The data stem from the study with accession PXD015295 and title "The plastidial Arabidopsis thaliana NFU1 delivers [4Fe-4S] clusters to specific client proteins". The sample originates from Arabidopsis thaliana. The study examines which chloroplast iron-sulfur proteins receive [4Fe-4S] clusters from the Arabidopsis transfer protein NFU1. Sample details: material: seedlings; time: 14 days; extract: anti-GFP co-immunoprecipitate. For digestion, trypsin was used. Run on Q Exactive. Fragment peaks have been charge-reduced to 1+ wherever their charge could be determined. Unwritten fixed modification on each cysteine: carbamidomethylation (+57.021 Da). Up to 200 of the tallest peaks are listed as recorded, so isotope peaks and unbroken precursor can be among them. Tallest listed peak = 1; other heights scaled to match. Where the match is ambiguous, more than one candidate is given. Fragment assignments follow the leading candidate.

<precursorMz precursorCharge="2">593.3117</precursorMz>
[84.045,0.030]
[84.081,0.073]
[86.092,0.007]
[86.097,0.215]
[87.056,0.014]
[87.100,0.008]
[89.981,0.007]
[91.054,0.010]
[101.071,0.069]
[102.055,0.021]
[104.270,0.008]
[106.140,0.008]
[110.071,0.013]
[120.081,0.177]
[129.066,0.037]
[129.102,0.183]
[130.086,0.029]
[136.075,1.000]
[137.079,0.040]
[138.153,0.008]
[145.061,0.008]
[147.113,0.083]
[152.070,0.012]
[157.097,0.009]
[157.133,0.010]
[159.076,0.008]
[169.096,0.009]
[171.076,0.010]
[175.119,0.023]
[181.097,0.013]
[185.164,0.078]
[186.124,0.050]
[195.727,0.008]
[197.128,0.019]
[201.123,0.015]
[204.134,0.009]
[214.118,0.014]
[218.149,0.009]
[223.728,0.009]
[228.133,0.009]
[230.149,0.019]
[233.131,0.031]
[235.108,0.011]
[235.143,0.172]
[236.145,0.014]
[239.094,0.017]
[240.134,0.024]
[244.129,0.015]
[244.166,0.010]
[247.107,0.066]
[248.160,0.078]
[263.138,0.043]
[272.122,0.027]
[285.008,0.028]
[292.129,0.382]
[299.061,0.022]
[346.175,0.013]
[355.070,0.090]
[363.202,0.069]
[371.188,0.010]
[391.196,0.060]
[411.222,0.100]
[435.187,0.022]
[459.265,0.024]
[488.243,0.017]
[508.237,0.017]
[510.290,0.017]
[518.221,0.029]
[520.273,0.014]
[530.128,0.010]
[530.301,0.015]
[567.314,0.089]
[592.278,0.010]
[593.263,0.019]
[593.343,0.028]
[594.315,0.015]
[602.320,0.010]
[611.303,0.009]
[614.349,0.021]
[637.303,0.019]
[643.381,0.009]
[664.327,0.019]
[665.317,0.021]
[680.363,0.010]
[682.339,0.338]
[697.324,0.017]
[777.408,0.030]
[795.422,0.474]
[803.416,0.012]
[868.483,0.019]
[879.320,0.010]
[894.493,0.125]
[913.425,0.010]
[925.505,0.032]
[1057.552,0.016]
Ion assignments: imm. K-NH3 84.081; imm. L/I 86.097; imm. L/I 13C 87.100; a2 101.071; b2 129.066; y1-H2O 129.102; y1-NH3 130.086; imm. Y 136.075; imm. Y 13C 137.079; y1 147.113; internal GV 157.097; y2-H2O 230.149; internal AY 235.108; internal YV-CO 235.143; internal YV-CO 13C 236.145; y2 248.160; internal YV 263.138; internal N[Deamidated]GV 272.122; b3 292.129; a4 363.202; b4 391.196; y3 411.222; internal N[Deamidated]GVY 435.187; y4 510.290; y9-H2O 2+ 520.273; y5 567.314; y6-H2O 664.327; y6-NH3 665.317; y6 682.339; y7-H2O 777.408; y7 795.422; y8 894.493; y9 1057.552
Likeliest peptide: GAYVIN[Deamidated]GVYTK (99%)
Elemental formula: C55H84N12O17
Monoisotopic mass: 1184.6077 Da
Error: +0.9 ppm
Matched intensity: 75%
Backbone bonds with an ion: 9 of 10
Stretches of unproven order: G1-A2